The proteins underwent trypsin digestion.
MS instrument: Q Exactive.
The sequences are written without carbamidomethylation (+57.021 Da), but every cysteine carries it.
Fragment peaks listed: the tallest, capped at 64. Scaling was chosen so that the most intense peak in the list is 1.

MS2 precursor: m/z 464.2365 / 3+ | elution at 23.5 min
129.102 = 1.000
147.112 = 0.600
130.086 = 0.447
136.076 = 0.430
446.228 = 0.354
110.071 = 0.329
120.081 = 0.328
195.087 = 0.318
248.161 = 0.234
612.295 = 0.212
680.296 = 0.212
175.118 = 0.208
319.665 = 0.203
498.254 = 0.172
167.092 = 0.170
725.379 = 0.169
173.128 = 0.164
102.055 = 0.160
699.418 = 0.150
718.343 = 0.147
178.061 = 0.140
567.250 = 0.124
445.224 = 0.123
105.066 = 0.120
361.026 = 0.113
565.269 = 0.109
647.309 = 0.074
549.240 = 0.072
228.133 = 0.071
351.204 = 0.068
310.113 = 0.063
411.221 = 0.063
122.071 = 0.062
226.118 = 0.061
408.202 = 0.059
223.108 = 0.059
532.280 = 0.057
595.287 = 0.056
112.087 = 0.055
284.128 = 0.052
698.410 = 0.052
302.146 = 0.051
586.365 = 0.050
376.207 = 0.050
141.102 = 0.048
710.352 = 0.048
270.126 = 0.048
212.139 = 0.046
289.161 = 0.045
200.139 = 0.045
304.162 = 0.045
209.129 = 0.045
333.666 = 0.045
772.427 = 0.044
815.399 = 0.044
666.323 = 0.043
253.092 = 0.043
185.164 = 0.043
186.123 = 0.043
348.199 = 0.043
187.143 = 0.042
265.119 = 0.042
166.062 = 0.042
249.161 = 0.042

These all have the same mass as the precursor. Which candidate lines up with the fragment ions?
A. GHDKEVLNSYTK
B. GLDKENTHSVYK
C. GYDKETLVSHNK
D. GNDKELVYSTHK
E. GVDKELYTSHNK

Which one? A, GHDKEVLNSYTK.

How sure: very high, 99%
Explained peaks: y1 (147.112), y2 (248.161), y3 (411.221), y4 (498.254), y5 (612.295), y6 (725.379), b2 (195.087), b3 (310.113), b5 (567.250), b5++ (284.128), b6 (666.323), b6++ (333.666), y1-H2O (129.102), y1-NH3 (130.086), b5-H2O (549.240), a2 (167.092), int LN-CO (200.139), int LN (228.133), int HD (253.092), int YT (265.119), Imm-E (102.055), Imm-H (110.071), Imm-Y (136.076)